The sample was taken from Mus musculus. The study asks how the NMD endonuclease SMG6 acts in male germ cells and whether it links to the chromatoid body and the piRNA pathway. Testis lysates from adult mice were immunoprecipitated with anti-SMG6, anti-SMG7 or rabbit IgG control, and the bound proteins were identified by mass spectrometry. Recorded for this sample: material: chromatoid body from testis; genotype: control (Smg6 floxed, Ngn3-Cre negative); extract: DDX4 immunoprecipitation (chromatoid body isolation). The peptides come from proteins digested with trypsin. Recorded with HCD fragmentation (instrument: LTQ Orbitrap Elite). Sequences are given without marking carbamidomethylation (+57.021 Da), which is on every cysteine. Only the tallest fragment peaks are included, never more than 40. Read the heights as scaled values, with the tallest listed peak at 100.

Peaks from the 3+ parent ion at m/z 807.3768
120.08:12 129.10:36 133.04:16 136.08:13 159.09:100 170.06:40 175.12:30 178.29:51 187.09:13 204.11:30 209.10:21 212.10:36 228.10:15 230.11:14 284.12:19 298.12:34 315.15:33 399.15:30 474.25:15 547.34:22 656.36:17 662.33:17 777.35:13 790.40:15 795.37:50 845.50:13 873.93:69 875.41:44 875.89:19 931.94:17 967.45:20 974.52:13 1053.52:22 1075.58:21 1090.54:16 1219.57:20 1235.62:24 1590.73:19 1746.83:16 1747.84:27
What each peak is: 175.12 [y1], 662.33 [y6], 777.35 [y7], 1090.54 [y10], 1219.57 [y11], 795.37 [y14++], 931.94 [y16++], 967.45 [y17++], 230.11 [b3], 212.10 [b3-H2O], 133.04 [immonium C(cam)], 159.09 [immonium W]
Best candidate: ASAAWALCPCIENAKDAGEMVR [0.90]
Mods: only the fixed ones
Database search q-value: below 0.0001
From protein: Outer dynein arm-docking complex subunit 2 (Odad2, B2RY50)
Protein positions: 849-870
Species: Mus musculus
Neutral mass: 2419.109 Da